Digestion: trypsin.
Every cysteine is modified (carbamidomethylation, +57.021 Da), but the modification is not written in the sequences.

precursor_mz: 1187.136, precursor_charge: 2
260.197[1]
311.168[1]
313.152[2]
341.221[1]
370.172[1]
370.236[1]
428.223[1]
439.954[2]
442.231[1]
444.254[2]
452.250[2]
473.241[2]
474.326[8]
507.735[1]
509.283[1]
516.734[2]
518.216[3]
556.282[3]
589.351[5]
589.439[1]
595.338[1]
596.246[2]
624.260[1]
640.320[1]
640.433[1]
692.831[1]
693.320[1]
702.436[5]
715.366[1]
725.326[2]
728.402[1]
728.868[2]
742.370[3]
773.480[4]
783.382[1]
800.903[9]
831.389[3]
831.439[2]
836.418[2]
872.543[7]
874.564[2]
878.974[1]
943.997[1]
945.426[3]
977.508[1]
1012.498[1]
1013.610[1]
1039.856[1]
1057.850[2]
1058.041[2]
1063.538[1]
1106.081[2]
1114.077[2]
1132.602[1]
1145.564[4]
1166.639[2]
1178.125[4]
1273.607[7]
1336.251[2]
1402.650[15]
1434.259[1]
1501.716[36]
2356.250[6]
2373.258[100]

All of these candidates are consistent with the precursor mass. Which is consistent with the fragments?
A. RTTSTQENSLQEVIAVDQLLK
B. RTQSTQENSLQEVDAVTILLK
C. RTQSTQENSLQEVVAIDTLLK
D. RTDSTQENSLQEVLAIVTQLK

C, namely RTQSTQENSLQEVVAIDTLLK. Compare the matched b and y ions: 2 for A, 10 for B, 16 for C and 2 for D.

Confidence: 99%
Peak identities: p 2373.26; b13 1501.72; b12 1402.65; b14²⁺ 800.90; y4 474.33; b11 1273.61; y8 872.54; y5 589.35; y6 702.44; p-H2O²⁺ 1178.13; b10 1145.56; y7 773.48; b7 831.39; b13-H2O²⁺ 742.37; b8 945.43; b5-H2O 556.28; b20²⁺ 1114.08; b15²⁺ 836.42; b4 473.24; b12-H2O²⁺ 692.83; b12-NH3²⁺ 693.32; y2 260.20